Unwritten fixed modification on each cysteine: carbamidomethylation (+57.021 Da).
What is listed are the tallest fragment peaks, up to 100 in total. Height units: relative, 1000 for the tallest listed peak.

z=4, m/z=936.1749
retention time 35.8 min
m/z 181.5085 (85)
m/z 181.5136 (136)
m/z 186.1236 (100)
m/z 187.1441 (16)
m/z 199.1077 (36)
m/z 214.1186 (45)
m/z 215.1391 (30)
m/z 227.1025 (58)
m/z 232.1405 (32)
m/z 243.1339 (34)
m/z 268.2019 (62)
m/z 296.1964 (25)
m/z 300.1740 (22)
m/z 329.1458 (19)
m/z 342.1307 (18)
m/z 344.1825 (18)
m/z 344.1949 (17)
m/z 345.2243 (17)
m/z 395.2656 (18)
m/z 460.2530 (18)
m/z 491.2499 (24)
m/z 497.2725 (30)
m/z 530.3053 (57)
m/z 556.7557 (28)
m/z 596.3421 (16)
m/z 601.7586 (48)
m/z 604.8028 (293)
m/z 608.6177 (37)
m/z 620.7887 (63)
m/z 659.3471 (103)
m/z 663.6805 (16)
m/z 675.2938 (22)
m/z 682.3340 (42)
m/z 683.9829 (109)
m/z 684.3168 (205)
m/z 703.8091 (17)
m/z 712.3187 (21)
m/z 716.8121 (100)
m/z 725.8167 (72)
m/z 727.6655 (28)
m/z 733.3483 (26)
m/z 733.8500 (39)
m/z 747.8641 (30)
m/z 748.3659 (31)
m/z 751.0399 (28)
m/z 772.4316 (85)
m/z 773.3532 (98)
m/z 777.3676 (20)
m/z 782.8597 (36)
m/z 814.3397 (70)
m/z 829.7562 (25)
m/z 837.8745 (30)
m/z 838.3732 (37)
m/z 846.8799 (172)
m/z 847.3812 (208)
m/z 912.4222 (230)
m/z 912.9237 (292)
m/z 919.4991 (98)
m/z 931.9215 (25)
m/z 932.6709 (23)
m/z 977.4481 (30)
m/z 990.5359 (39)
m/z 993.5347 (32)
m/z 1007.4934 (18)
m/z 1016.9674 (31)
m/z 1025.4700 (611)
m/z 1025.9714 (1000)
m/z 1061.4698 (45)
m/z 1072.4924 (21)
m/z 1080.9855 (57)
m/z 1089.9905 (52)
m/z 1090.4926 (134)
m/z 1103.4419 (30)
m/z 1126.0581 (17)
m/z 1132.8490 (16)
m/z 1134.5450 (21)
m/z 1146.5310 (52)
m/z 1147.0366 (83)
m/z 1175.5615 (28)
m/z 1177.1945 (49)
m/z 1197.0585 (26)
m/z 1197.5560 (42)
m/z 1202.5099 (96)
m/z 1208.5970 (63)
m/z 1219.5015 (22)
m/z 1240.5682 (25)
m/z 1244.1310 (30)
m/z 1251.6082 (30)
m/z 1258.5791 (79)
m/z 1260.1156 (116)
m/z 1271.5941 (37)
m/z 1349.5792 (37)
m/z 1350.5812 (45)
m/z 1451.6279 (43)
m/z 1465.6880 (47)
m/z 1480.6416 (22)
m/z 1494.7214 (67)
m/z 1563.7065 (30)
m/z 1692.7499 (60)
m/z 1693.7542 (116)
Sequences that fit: {"NVDEAERECVFTLEPEPSSSPGHIYTDLSCFR": 0.90}
PTMs: only the fixed ones
Elemental formula: C160H241N43O57S2
Monoisotopic mass: 3740.6723 Da
Mass error: -0.5 ppm
Explained intensity: 62%
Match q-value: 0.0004
Protein: Protein kinase domain-containing protein (CHLRE_03g184450v5, A0A2K3DXY4)
Location: 27-58
Organism: Chlamydomonas reinhardtii
Peak labels:
- a(2), 186.1236
- b(2), 214.1186
- b(3), 329.1458
- internal TLE, 344.1825
- internal FTLE, 491.2499
- b(10)^2+, 601.7586
- y(16)^3+, 608.6177
- b(11)^2+, 675.2938
- y(5), 682.3340
- y(18)^3+, 683.9829
- y(18)^3+ iso1, 684.3168
- b(12)-H2O^2+, 716.8121
- b(12)^2+, 725.8167
- y(12)^2+, 733.3483
- y(12)^2+ iso1, 733.8500
- b(13)-H2O^2+, 773.3532
- b(14)-H2O^2+, 837.8745
- b(14)-NH3^2+, 838.3732
- b(14)^2+, 846.8799
- b(14)^2+ iso1, 847.3812
- y(16)^2+, 912.4222
- y(16)^2+ iso1, 912.9237
- precursor-NH3^4+, 931.9215
- y(18)^2+, 1025.4700
- y(18)^2+ iso1, 1025.9714
- y(8), 1061.4698
- y(19)-H2O^2+, 1080.9855
- y(19)^2+, 1089.9905
- b(9), 1103.4419
- y(20)^2+, 1146.5310
- y(20)^2+ iso1, 1147.0366
- y(21)^2+, 1197.0585
- y(21)^2+ iso1, 1197.5560
- b(10), 1202.5099
- b(11), 1349.5792
- b(11) iso1, 1350.5812
- y(12), 1465.6880
- b(13), 1563.7065
- b(14), 1692.7499
- b(14) iso1, 1693.7542

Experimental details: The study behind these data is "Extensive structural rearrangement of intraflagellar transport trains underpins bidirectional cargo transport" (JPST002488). Organism: Chlamydomonas reinhardtii. The sample: strain: CC-4422 (dhc1b-3, mt+); genotype: dhc1b-3 temperature-sensitive dynein-2 heavy chain mutant; material: cilia; treatment: 34 °C for 10 hours, in situ DSSO cross-linking; medium: Tris-acetate-phosphate (TAP); extract: DSSO cross-linked peptides, size exclusion chromatography fraction; fraction: SEC A4. The proteins underwent trypsin digestion. Acquisition was done on Orbitrap Eclipse.